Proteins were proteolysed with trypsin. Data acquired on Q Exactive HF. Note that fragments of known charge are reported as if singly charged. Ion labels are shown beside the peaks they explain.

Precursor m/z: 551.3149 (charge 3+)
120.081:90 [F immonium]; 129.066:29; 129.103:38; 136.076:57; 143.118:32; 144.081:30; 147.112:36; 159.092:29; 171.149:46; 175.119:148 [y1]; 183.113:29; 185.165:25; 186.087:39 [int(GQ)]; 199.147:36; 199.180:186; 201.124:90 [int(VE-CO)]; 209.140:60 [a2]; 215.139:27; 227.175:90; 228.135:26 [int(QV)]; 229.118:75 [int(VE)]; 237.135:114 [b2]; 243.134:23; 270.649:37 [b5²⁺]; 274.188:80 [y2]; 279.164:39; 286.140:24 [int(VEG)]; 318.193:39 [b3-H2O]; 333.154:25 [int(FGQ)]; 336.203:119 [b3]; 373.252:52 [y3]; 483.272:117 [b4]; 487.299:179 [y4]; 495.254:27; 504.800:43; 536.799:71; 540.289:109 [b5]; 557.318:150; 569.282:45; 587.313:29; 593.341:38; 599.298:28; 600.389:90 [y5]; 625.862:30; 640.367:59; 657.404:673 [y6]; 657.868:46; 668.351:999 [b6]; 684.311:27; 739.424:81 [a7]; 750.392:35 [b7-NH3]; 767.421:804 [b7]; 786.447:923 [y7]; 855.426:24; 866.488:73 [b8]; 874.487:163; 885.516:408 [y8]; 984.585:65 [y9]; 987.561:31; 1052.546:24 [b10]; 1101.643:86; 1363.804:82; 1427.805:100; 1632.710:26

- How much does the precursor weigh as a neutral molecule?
  Taking the proton mass 1.00728 off the m/z and then multiplying by 3 gives 1650.923 Da.

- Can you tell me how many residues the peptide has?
  Residue count: 15.

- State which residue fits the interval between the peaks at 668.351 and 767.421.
  The gap equals 99.070 and corresponds to valine (V), which has a residue mass of 99.068.

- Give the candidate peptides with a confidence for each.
  HVVFGQVVEGLNVVR - 99%

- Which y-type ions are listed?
  y1, y2, y3, y4, y5, y6, y7, y8 and y9.